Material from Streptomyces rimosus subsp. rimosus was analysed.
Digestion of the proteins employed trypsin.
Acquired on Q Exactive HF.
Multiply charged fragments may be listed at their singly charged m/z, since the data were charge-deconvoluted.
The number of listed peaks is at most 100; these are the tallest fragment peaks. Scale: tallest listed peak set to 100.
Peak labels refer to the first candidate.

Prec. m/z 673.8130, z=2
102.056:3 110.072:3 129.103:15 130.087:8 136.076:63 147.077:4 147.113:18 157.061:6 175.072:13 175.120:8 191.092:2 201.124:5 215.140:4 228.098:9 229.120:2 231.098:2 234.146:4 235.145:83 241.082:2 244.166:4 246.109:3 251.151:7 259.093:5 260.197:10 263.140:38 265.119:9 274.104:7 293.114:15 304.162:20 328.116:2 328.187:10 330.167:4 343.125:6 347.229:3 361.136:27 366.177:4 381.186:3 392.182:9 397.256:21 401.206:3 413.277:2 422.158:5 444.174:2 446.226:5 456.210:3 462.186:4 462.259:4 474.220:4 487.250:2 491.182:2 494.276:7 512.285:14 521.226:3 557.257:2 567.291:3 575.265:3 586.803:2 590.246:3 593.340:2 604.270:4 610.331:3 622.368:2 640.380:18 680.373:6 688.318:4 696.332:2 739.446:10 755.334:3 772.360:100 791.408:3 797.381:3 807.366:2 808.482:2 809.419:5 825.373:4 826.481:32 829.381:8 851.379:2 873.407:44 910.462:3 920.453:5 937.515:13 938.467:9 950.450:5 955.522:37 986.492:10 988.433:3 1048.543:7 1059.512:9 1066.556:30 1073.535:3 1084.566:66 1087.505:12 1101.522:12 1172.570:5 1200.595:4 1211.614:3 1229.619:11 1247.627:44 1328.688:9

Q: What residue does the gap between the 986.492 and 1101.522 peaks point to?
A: Observed 115.030, residue mass 115.027, matched to aspartate (D).

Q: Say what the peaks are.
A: y(7) 772.360 | y(8) 873.407 | b(4) 361.136 | y(2) 304.162 | b(2) 175.072 | y(10) 1101.522 | y(9) 986.492 | b(3)-H2O 228.098 | y(1) 175.120 | SAD internal 274.104 | b(4)-H2O 343.125 | b(2)-H2O 157.061 | a(5) 446.226 | a(2) 147.077 | b(5) 474.220 | y(5) 604.270 | DIT internal 330.167 | y(7)-NH3 755.334 | b(3) 246.109 | b(6) 575.265 | ADIT internal 401.206 | imm E 102.056 | b(5)-H2O 456.210 | b(6)-H2O 557.257

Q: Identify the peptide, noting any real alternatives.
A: SSADITPAANDER (high, 99%)

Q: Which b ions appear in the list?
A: b2, b3, b4, b5 and b6.

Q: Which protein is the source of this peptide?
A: Phosphoenolpyruvate carboxylase (ppc, A0ABY3Z4W4), residues 2 to 14.

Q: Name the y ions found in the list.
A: y1, y2, y5, y7, y8, y9 and y10.

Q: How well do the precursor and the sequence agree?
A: m/z calculated: 673.8128. Resulting error: +0.3 ppm.